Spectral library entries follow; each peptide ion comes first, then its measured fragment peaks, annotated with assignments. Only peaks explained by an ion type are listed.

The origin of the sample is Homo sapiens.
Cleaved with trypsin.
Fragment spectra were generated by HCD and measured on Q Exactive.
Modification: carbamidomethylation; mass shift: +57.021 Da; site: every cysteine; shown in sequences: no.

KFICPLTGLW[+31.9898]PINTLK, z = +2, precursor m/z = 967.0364
101.108 | 8 [a1]
120.081 | 13 [immonium F]
129.102 | 64 [y1-18]
130.086 | 12 [y1-17]
133.043 | 9 [immonium C(cam)]
147.113 | 23 [y1]
183.149 | 22 [int. PL-28]
211.144 | 11 [int. PL]
216.098 | 8 [int. NT]
258.160 | 9 [b2-18]
260.197 | 15 [y2]
261.160 | 9 [int. FI]
274.122 | 21 [int. IC]
276.171 | 15 [b2]
325.187 | 11 [int. PIN]
361.241 | 12 [y3]
371.175 | 11 [int. ICP]
371.245 | 20 [b3-18]
389.254 | 26 [b3]
421.190 | 18 [int. FIC]
426.235 | 8 [int. PINT]
475.287 | 26 [y4]
521.288 | 11 [a4]
532.257 | 16 [b4-17]
549.285 | 34 [b4]
685.423 | 53 [y6]
692.897 | 10 [y12(2+)]
700.366 | 15 [int. PLTGLW[+31.9898]]
759.422 | 11 [b6]
772.907 | 7 [y13(2+)]
773.409 | 9 [y13(2+) iso1]
860.473 | 11 [b7]
886.466 | 25 [y7-17]
903.494 | 18 [y7]
917.485 | 7 [b8]
1016.577 | 7 [y8]
1030.576 | 11 [b9]
1073.598 | 37 [y9]
1174.647 | 35 [y10]
1248.645 | 37 [b10]
1287.731 | 11 [y11]
1366.781 | 8 [y12-18]
1367.768 | 13 [y12-17]
1384.783 | 100 [y12]
1458.785 | 11 [b12]
1544.815 | 30 [y13]
1657.898 | 12 [y14]
Match confidence: 90%

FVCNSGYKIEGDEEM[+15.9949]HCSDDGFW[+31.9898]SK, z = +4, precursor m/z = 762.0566
110.071 | 12 [immonium H]
120.081 | 100 [immonium F]
129.102 | 29 [y1-18]
130.086 | 4 [y1-17]
133.043 | 14 [immonium C(cam)]
136.075 | 5 [immonium Y]
147.113 | 8 [y1]
219.149 | 81 [a2]
234.145 | 10 [y2]
247.144 | 18 [b2]
260.106 | 4 [int. VC]
275.081 | 9 [int. CN]
362.112 | 5 [int. CNS]
407.175 | 5 [b3]
435.187 | 8 [y3-17]
452.213 | 5 [y3]
635.742 | 9 [y10(2+)]
656.303 | 16 [y5]
709.258 | 6 [y11(2+)]
771.330 | 8 [y6]
838.300 | 4 [y13(2+)]
842.330 | 5 [y21(3+)]
880.344 | 4 [y22(3+)]
880.676 | 9 [y22(3+) iso1]
886.355 | 5 [y7]
892.322 | 6 [y15-64(2+)]
924.325 | 7 [y15(2+)]
933.689 | 27 [y23(3+)]
956.848 | 5 [y16-64(2+)]
966.709 | 5 [y24(3+)]
967.042 | 10 [b24(3+)]
973.389 | 12 [y8]
979.841 | 5 [y16-18(2+)]
988.848 | 8 [y16(2+)]
1013.388 | 4 [y17-64(2+)]
1045.388 | 12 [y17(2+)]
1109.434 | 4 [y18(2+)]
1133.418 | 15 [y9]
1270.477 | 6 [y10]
Match confidence: 90%

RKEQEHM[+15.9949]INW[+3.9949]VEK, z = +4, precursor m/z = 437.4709
102.055 | 10 [immonium E]
110.071 | 21 [immonium H]
129.102 | 37 [y1-18]
130.086 | 30 [y1-17]
147.113 | 34 [y1]
258.145 | 35 [y2-18]
270.140 | 8 [b6(3+)]
276.155 | 25 [y2]
285.203 | 4 [b2]
305.124 | 8 [int. NW[+3.9949]]
319.152 | 20 [b7(3+)]
375.224 | 31 [y3]
394.861 | 21 [b9(3+)]
404.192 | 4 [int. NW[+3.9949]V]
404.706 | 100 [b6(2+)]
469.714 | 5 [b7-17(2+)]
478.224 | 47 [b7(2+)]
534.766 | 17 [b8(2+)]
542.303 | 4 [b4]
548.272 | 10 [y4-17]
565.299 | 8 [y4]
591.788 | 29 [b9(2+)]
671.345 | 10 [b5]
679.340 | 14 [y5]
686.822 | 4 [b10(2+)]
808.405 | 9 [b6]
Match confidence: 90%

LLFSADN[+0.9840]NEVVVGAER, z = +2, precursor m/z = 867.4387
102.055 | 21 [immonium E]
120.081 | 100 [immonium F]
175.119 | 31 [y1]
199.180 | 60 [a2]
227.175 | 62 [b2]
432.220 | 43 [y4]
531.288 | 44 [y5]
630.356 | 40 [y6]
729.423 | 27 [y7]
858.470 | 36 [y8]
972.510 | 53 [y9]
1087.539 | 53 [y10]
1202.563 | 72 [y11]
1273.600 | 46 [y12]
1360.633 | 65 [y13]
1507.701 | 31 [y14]
Match confidence: 95%

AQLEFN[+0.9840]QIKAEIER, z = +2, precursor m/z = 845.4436
101.071 | 3 [immonium Q]
120.081 | 4 [immonium F]
172.108 | 3 [a2]
175.119 | 19 [y1]
183.076 | 23 [b2-17]
200.103 | 100 [b2]
215.139 | 4 [int. LE-28]
242.149 | 4 [int. QL]
243.134 | 15 [int. LE]
304.161 | 8 [y2]
313.187 | 31 [b3]
371.191 | 3 [int. QLE]
390.202 | 4 [int. LEF]
391.161 | 8 [int. FN[+0.9840]Q]
414.234 | 4 [a4]
417.245 | 13 [y3]
425.202 | 4 [b4-17]
442.229 | 15 [b4]
484.780 | 4 [y8-18(2+)]
485.273 | 4 [y8-17(2+)]
493.785 | 3 [y8(2+)]
505.229 | 6 [int. LEFN[+0.9840]]
546.288 | 15 [y4]
551.298 | 6 [y9(2+)]
589.299 | 4 [b5]
617.324 | 39 [y5]
624.832 | 26 [y10(2+)]
680.348 | 6 [y11-18(2+)]
689.352 | 22 [y11(2+)]
704.324 | 5 [b6]
745.419 | 60 [y6]
745.894 | 50 [y12(2+)]
800.916 | 7 [y13-18(2+)]
801.413 | 12 [y13-17(2+)]
809.926 | 5 [y13(2+)]
832.379 | 6 [b7]
836.439 | 7 [precursor-18(2+)]
858.503 | 32 [y7]
945.470 | 5 [b8]
969.535 | 10 [y8-17]
986.561 | 44 [y8]
1084.565 | 5 [y9-17]
1101.588 | 57 [y9]
1144.600 | 3 [b10]
1231.636 | 6 [y10-17]
1248.656 | 82 [y10]
1273.636 | 5 [b11]
1359.688 | 7 [y11-18]
1377.700 | 56 [y11]
1490.783 | 48 [y12]
Match confidence: 99%